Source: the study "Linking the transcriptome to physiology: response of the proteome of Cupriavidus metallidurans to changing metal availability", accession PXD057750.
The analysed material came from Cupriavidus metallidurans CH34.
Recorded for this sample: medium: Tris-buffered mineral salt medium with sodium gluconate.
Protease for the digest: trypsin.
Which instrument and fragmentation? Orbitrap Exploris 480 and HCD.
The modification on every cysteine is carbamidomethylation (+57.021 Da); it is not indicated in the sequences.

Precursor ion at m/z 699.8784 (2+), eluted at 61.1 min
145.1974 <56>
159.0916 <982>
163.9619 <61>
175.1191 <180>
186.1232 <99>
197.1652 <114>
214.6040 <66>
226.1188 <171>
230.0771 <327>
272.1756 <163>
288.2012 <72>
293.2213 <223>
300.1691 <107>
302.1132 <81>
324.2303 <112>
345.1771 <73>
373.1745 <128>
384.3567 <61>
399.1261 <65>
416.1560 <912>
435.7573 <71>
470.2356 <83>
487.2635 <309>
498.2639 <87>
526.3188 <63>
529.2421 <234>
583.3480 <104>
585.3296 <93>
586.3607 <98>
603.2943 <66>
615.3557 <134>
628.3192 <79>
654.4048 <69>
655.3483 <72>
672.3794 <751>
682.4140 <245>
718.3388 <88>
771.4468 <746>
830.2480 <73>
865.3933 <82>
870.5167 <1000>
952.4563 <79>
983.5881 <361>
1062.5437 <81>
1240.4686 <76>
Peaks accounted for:
159.0916  W immonium
175.1191  y_1
186.1232  internal GK
226.1188  internal PQ
230.0771  b_2
272.1756  internal WI-CO
300.1691  internal WI
302.1132  internal DW
399.1261  b_3-NH3
416.1560  b_3
435.7573  y_8 2+
470.2356  y_4-NH3
487.2635  y_4
529.2421  b_4
615.3557  y_5
655.3483  y_6-NH3
672.3794  y_6
771.4468  y_7
870.5167  y_8
983.5881  y_9
Assignment: NDWIVVGKPQSR
Assignment confidence: near certain
Runners-up: -
Mods: none
Error: +0.5 ppm
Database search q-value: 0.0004
Protein: Glutamate and aspartate transporter subunit periplasmic-binding component of ABC superfamily (gltI, Q1LRE1)
Order taken from the database: N1-D2, P9-S11